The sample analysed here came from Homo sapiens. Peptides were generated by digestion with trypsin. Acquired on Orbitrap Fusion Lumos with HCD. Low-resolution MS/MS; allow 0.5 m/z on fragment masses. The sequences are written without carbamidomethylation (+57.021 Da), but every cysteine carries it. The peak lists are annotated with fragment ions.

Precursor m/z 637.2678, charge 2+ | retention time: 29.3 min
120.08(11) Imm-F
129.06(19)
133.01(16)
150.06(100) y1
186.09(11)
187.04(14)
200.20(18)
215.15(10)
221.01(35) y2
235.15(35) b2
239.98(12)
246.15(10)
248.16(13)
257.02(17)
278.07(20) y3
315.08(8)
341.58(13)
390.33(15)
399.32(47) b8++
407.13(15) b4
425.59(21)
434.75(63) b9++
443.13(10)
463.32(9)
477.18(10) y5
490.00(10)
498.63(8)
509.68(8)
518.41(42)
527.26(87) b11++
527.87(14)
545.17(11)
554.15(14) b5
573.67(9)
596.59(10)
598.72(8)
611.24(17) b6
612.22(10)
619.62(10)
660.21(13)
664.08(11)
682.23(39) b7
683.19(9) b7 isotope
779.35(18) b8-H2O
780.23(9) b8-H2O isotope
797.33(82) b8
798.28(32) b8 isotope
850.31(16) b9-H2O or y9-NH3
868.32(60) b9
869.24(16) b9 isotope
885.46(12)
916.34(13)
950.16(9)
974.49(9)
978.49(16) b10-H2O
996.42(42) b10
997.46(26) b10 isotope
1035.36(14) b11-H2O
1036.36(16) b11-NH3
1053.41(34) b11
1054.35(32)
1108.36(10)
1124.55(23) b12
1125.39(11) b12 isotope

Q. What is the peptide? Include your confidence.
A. HPGDFGADAQGAM [firm]

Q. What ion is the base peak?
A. m/z 150.06, ion y1, the last residue (M), charge 1+.

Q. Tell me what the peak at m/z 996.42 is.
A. The identity of the m/z 996.42 peak is b10: the first 10 residues (HPGDFGADAQ), charge 1+.